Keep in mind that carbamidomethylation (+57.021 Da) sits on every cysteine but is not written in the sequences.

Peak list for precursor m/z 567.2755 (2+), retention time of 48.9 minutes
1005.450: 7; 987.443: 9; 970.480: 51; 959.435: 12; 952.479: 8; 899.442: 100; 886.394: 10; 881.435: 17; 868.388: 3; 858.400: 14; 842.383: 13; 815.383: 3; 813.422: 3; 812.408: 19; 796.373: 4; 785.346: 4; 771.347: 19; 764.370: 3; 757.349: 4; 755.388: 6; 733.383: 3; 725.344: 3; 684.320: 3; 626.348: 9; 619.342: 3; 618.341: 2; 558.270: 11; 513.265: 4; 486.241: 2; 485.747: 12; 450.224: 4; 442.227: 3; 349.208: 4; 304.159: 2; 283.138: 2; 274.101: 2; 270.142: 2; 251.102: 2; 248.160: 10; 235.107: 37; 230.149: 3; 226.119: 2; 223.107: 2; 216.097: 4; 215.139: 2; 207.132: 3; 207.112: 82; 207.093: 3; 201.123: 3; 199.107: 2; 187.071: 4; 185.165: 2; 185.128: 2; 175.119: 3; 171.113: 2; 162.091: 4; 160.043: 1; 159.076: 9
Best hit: none found
Measured neutral mass: 1132.536 Da

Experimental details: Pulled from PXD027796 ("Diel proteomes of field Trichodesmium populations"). Recorded for this sample: organism: Trichodesmium; material: colonies of mixed morphology; setting: open ocean surface, subtropical Atlantic; extract: SDS protein extract, tryptic digest. Cleavage enzyme: trypsin. Spectra were acquired on Q Exactive HF.